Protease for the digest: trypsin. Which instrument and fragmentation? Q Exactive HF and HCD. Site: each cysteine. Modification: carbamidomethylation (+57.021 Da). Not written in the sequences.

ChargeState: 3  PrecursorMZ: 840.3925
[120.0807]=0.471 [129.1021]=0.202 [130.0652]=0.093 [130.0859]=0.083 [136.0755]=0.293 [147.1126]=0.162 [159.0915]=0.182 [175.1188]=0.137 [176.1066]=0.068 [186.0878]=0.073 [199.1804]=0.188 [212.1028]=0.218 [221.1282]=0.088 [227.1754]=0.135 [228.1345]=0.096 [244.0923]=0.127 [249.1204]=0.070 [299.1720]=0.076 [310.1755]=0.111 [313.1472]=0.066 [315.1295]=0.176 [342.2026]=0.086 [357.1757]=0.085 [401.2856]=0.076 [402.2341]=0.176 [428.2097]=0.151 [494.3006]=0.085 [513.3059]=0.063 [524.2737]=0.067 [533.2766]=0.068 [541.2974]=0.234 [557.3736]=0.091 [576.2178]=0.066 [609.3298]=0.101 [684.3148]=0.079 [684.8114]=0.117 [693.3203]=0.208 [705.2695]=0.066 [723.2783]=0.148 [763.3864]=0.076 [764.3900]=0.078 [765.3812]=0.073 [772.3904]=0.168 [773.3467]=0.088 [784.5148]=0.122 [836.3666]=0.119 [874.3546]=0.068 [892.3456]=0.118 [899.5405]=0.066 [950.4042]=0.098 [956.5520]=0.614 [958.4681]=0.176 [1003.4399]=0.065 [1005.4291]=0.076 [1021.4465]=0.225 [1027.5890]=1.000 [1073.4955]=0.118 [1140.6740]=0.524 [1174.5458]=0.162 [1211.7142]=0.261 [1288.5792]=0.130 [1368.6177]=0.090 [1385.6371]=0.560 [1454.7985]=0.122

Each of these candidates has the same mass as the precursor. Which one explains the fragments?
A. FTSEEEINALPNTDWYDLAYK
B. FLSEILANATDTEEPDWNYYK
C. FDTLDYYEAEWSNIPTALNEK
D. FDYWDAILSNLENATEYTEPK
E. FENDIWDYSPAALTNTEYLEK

Option A: FTSEEEINALPNTDWYDLAYK. Matched b and y fragment ions: 16 for A, 3 for B, 1 for C, 1 for D and 1 for E.

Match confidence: confident, 99%
Assignments: imm F 120.0807 | y(1)-H2O+ 129.1021 | y(1)-NH3+ 130.0859 | imm Y 136.0755 | y(1)+ 147.1126 | imm W 159.0915 | internal-NA 186.0878 | internal-PN 212.1028 | a(2)+ 221.1282 | internal-IN 228.1345 | b(2)+ 249.1204 | internal-INA 299.1720 | y(2)+ 310.1755 | internal-EIN 357.1757 | y(4)+ 494.3006 | y(5)+ 609.3298 | y(11)-H2O++ 684.3148 | y(11)-NH3++ 684.8114 | y(11)++ 693.3203 | b(6)-H2O+ 705.2695 | b(6)+ 723.2783 | y(6)+ 772.3904 | b(7)+ 836.3666 | b(8)+ 950.4042 | y(7)+ 958.4681 | b(9)-H2O+ 1003.4399 | b(9)+ 1021.4465 | y(8)+ 1073.4955 | y(9)+ 1174.5458 | y(10)+ 1288.5792 | y(11)-NH3+ 1368.6177 | y(11)+ 1385.6371